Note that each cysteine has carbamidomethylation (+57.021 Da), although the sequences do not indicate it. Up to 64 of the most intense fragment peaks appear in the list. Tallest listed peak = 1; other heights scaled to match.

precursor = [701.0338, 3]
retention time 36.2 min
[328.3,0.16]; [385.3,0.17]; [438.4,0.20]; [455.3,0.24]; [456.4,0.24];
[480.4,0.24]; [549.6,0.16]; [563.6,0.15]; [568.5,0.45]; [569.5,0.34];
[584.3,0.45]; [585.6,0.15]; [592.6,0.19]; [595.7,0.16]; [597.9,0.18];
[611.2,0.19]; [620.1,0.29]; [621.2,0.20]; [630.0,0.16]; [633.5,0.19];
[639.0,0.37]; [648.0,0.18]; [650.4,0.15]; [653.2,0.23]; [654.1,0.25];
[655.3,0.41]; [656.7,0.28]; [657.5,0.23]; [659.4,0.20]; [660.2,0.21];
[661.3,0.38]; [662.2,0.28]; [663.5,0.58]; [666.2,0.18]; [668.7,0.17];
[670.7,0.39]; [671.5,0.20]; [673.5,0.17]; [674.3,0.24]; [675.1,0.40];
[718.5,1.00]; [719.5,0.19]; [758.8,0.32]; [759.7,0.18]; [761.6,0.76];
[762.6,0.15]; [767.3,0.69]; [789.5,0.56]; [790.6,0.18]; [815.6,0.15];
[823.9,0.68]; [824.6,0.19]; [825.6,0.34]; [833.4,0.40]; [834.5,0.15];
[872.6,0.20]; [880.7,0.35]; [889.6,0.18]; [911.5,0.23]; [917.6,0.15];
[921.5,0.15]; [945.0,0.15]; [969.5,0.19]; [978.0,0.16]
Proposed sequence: KAAAELLQSQGSQAGGS(fo)QTLK
Assignment confidence: 0.45
Alternative assignments: KAAAELLQSQGSQAGGSQT(fo)LK, probability 0.35
The fragments leave the site open.
What each peak is for the leading candidate:
[328.3,0.16] (?); [385.3,0.17] (?); [438.4,0.20] (?); [455.3,0.24] (?); [456.4,0.24] (?);
[480.4,0.24] (?); [549.6,0.16] (b11^2+); [563.6,0.15] (?); [568.5,0.45] (?); [569.5,0.34] (?);
[584.3,0.45] (b6); [585.6,0.15] (?); [592.6,0.19] (?); [595.7,0.16] (y12^2+); [597.9,0.18] (?);
[611.2,0.19] (?); [620.1,0.29] (?); [621.2,0.20] (?); [630.0,0.16] (?); [633.5,0.19] (?);
[639.0,0.37] (y13^2+); [648.0,0.18] (?); [650.4,0.15] (?); [653.2,0.23] (?); [654.1,0.25] (?);
[655.3,0.41] (?); [656.7,0.28] (?); [657.5,0.23] (?); [659.4,0.20] (?); [660.2,0.21] (?);
[661.3,0.38] (y6); [662.2,0.28] (?); [663.5,0.58] (?); [666.2,0.18] (?); [668.7,0.17] (?);
[670.7,0.39] (?); [671.5,0.20] (?); [673.5,0.17] (?); [674.3,0.24] (?); [675.1,0.40] (?);
[718.5,1.00] (y7); [719.5,0.19] (y7 isotope); [758.8,0.32] (?); [759.7,0.18] (?); [761.6,0.76] (?);
[762.6,0.15] (?); [767.3,0.69] (?); [789.5,0.56] (y8); [790.6,0.18] (y8 isotope); [815.6,0.15] (?);
[823.9,0.68] (?); [824.6,0.19] (?); [825.6,0.34] (b8); [833.4,0.40] (?); [834.5,0.15] (?);
[872.6,0.20] (?); [880.7,0.35] (y17^2+); [889.6,0.18] (?); [911.5,0.23] (?); [917.6,0.15] (y9);
[921.5,0.15] (b19^2+); [945.0,0.15] (?); [969.5,0.19] (?); [978.0,0.16] (b20^2+ or y20-H2O^2+)

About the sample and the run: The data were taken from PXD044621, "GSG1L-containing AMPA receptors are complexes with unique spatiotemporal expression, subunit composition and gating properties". Sample from Rattus norvegicus. Experimental condition: material: brain membranes; extract: affinity purified protein complexes, in-gel tryptic digest. Peptides were generated by digestion with trypsin. What were the spectra measured on? LTQ Orbitrap Elite. MS2 resolution: low (0.5 m/z tolerance).